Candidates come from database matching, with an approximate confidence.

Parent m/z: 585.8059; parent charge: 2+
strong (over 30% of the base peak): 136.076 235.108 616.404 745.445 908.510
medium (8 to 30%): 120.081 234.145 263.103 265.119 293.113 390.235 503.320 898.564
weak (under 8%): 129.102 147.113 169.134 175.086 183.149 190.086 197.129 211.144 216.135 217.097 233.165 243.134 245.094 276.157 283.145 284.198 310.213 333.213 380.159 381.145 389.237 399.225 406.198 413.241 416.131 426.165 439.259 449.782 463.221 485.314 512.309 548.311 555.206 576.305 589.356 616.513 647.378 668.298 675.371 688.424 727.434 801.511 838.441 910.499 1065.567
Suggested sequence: DFYEILGVSK (very high)
PTMs: none
Chemical formula: C55H83N11O17
Calculated mass: 1169.5968 Da
Backbone bonds with an ion: 8 of 9
Precursor neutral mass: 1169.597 Da
Fragment ions: 120.081 [imm(F)], 129.102 [y1-H2O], 136.076 [imm(Y)], 147.113 [y1], 216.135 [y2-H2O], 234.145 [y2], 235.108 [a2], 243.134 [internal-EI], 245.094 [b2-H2O], 263.103 [b2], 265.119 [internal-YE-CO], 284.198 [internal-ILG], 293.113 [internal-YE], 333.213 [y3], 390.235 [y4], 406.198 [internal-YEI], 413.241 [internal-EILG], 426.165 [b3], 503.320 [y5], 555.206 [b4], 616.404 [y6], 668.298 [b5], 727.434 [y7-H2O], 745.445 [y7], 908.510 [y8]

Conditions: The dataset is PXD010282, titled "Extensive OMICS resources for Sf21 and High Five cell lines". The study's record names Spodoptera frugiperda and Trichoplusia ni. Sample conditions: strain: High Five; material: cells; extract: tryptic peptides, high pH reversed-phase prefractionated; method: MaxQuant Andromeda peak list, HCD FTMS. Proteolysis: trypsin. Note that fragments of known charge are reported as if singly charged.